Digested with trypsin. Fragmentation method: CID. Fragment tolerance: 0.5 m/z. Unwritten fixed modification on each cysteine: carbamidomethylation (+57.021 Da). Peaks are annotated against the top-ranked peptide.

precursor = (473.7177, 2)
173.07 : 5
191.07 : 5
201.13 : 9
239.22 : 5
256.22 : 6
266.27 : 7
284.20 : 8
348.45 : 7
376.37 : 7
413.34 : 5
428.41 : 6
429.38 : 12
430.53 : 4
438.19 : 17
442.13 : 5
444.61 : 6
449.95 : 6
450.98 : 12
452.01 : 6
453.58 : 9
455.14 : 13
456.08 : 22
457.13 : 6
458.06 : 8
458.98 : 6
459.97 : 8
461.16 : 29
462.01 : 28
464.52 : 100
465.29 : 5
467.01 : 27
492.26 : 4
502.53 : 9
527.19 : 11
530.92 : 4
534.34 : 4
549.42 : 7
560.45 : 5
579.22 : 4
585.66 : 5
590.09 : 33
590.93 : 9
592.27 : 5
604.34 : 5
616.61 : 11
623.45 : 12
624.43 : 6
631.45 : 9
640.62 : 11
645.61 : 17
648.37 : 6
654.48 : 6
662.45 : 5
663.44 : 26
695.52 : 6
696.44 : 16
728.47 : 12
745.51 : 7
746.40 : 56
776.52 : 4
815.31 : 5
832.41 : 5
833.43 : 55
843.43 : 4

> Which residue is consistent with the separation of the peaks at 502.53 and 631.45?
Gap 128.92: glutamate (E), residue mass 129.04.

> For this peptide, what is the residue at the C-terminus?
Lysine (K)

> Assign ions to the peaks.
173.07 [a2], 201.13 [b2], 239.22 [y2-NH3], 256.22 [y2], 464.52 [prec-H2O^2], 502.53 [y4], 560.45 [b5], 631.45 [y5], 728.47 [y6-H2O], 746.40 [y6], 815.31 [y7-H2O], 833.43 [y7]

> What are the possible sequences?
ISDEDMTK(+8)
Confidence: 0.99
Close rivals: none

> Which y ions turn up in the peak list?
y2, y4, y5, y6 and y7.